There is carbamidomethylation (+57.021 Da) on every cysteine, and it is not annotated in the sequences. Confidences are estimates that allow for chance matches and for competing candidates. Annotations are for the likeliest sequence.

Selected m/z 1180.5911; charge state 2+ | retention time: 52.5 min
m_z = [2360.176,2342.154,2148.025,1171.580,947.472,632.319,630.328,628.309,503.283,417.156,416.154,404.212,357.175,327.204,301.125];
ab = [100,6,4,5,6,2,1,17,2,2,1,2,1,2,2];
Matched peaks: [(404.212, "y3+ +EQK"), (503.283, "y4+ +V"), (632.319, "y5+ +E"), (947.472, "y8+ +SDL"), (2148.025, "y18+"), (327.204, "b3+ +LVN"), (628.309, "b5+ +WD"), (1171.580, "p-H2O++"), (2360.176, "p+"), (357.175, "VEQ internal"), (416.154, "NWD internal")]
Candidate peptides:
1. LVNWDPQFQTAISDLEVEQK [90%]
Modifications: none
Explained intensity: 93%
Backbone bonds with an ion: 7 of 19
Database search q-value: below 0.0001

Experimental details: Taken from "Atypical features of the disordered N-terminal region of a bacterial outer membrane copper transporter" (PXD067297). Species sampled: Caulobacter vibrioides NA1000. The sample: strain: NA1000; medium: PYE. enzyme=trypsin. Instrument of acquisition: timsTOF Pro.